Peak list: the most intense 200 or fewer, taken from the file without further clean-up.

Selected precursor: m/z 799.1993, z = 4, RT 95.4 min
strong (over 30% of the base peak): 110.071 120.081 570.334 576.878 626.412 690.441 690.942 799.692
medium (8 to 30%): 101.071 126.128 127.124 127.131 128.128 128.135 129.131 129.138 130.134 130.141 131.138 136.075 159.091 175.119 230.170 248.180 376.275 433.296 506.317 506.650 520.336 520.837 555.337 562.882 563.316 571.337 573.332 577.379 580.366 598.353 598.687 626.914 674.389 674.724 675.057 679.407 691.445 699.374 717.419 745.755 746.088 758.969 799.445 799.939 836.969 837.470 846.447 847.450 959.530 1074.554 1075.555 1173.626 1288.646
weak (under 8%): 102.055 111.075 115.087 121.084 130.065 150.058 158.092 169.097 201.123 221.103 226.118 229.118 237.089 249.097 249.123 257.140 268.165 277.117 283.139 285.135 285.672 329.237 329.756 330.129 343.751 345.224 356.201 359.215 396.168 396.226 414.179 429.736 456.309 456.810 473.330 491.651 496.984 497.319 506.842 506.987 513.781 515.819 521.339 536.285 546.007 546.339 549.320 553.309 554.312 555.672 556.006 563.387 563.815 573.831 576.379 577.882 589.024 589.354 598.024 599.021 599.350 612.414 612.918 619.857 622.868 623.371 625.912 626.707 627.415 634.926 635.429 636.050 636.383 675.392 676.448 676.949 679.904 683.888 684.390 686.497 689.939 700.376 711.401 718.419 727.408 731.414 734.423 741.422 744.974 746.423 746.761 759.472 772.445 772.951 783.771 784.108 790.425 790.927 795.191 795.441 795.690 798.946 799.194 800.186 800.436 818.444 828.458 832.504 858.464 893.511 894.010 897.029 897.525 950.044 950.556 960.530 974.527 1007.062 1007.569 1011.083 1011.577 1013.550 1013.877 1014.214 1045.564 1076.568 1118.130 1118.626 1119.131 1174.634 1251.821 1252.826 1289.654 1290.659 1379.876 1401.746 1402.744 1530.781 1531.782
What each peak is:
- 175.119: y1+
- 345.224: y3+
- 570.334: y5+
- 285.672: y5++
- 699.374: y6+
- 846.447: y7+
- 959.530: y8+
- 1074.554: y9+
- 1173.626: y10+
- 1288.646: y11+
- 1401.746: y12+
- 1530.781: y13+
- 329.237: b1+
- 686.497: b2+
- 343.751: b2++
- 456.309: b4++
- 520.336: b5++
- 576.878: b6++
- 1251.821: b7+
- 626.412: b7++
- 1379.876: b8+
- 690.441: b8++
- 758.969: b9++
- 506.317: b9+++
- 832.504: b10++
- 555.337: b10+++
- 897.029: b11++
- 598.353: b11+++
- 636.050: b12+++
- 1011.083: b13++
- 674.389: b13+++
- 1118.130: b15++
- 745.755: b15+++
- 158.092: y1-NH3+
- 553.309: y5-NH3+
- 799.194: precursor++++
- 201.123: int ID-CO
- 226.118: int PQ
- 229.118: int ID
- 249.123: int FE-CO
- 257.140: int HF-CO
- 277.117: int FE
- 283.139: int PQG
- 285.135: int HF
- 330.129: int DVD
- 396.168: int HFE-H2O
- 396.226: int PQGI
- 414.179: int HFE
- 101.071: imm Q
- 102.055: imm E
- 110.071: imm H
- 120.081: imm F
- 230.170: cleaved tag
- 126.128: reporter
- 127.124: reporter
- 127.131: reporter
- 128.128: reporter
- 128.135: reporter
- 129.131: reporter
- 129.138: reporter
- 130.134: reporter
- 130.141: reporter
- 131.138: reporter
- 111.075: imm H 13C
- 121.084: imm F 13C
- 456.810: b4++ 13C
- 506.650: b9+++ 13C
- 506.987: b9+++ 13C2
- 520.837: b5++ 13C
- 521.339: b5++ 13C2
- 554.312: y5-NH3+ 13C
- 555.672: b10+++ 13C
- 556.006: b10+++ 13C2
- 571.337: y5+ 13C
- 577.379: b6++ 13C
- 577.882: b6++ 13C2
- 598.687: b11+++ 13C
- 599.021: b11+++ 13C2
- 599.350: b11+++ 13C3
- 626.914: b7++ 13C
- 627.415: b7++ 13C2
- 636.383: b12+++ 13C
- 674.724: b13+++ 13C
- 675.057: b13+++ 13C2
- 675.392: b13+++ 13C3
- 690.942: b8++ 13C
- 691.445: b8++ 13C2
- 700.376: y6+ 13C
- 746.088: b15+++ 13C
- 746.423: b15+++ 13C2
- 746.761: b15+++ 13C3
- 759.472: b9++ 13C
- 847.450: y7+ 13C
- 897.525: b11++ 13C
- 960.530: y8+ 13C
- 1011.577: b13++ 13C
- 1075.555: y9+ 13C
- 1118.626: b15++ 13C
- 1119.131: b15++ 13C2
- 1174.634: y10+ 13C
- 1252.826: b7+ 13C
- 1289.654: y11+ 13C
- 1290.659: y11+ 13C2
- 1402.744: y12+ 13C
- 1531.782: y13+ 13C
Best match: [+229.1629]-VK[+229.1629]PQQLVQHFEIDVDIFEPQGIR
Confidence: 99%
Other candidates: none found
Monoisotopic mass: 3192.7701 Da
Mass error: -0.6 ppm
Matched intensity: 69%
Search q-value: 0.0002
From protein: Inter-alpha-trypsin inhibitor heavy chain H1 (ITIH1, Q0VCM5)
Precursor neutral mass: 3192.768 Da
Probably mixed in: [+229.1629]-TVGGK[+229.1629]EDVIWELLNHAQEHFGK[+229.1629] (4+), giving y1+ 376.275, y2+ 433.296, y3+ 580.366, y4+ 717.419, y6+ 974.527, y7+ 1045.564

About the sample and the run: Organism of origin: Bos taurus. The sample: strain: Holstein; material: blood plasma. The protease here was trypsin. The spectra were recorded on Q Exactive Plus.